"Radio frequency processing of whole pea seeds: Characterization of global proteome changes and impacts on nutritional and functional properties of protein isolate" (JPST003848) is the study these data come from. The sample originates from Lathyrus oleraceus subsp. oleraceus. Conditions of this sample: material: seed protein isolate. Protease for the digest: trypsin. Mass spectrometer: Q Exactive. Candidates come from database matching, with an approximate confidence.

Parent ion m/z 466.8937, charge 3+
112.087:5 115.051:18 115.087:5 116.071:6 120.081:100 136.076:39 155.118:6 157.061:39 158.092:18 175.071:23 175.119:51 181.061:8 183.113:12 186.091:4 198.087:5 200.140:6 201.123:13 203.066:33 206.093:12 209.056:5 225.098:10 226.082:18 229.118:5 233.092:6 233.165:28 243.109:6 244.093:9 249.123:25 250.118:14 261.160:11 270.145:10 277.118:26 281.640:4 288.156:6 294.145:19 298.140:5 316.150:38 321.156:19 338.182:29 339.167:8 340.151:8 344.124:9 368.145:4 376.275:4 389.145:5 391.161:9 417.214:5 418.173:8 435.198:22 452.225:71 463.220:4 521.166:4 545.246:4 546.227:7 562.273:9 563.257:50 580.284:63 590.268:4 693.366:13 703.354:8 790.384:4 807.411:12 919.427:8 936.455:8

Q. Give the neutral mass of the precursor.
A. 1397.659 Da [(m/z − 1.00728) × 3].

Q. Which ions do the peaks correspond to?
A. 175.119 = y1; 338.182 = y2; 452.225 = y3; 580.284 = y4; 693.366 = y5; 807.411 = y6; 936.455 = y7; 203.066 = b2; 316.150 = b3; 463.220 = b4; 158.092 = y1-NH3; 321.156 = y2-NH3; 435.198 = y3-NH3; 562.273 = y4-H2O; 563.257 = y4-NH3; 790.384 = y6-NH3; 919.427 = y7-NH3; 298.140 = b3-H2O; 175.071 = a2; 288.156 = a3; 201.123 = int(DL-CO); 226.082 = int(EN-H2O); 229.118 = int(DL); 233.165 = int(LF-CO); 243.109 = int(QN); 244.093 = int(EN); 249.123 = int(FE-CO); 261.160 = int(LF); 277.118 = int(FE); 391.161 = int(FEN); 112.087 = imm(R-NH3); 120.081 = imm(F); 136.076 = imm(Y)

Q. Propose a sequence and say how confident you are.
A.
  SDLFENLQNYR, almost certain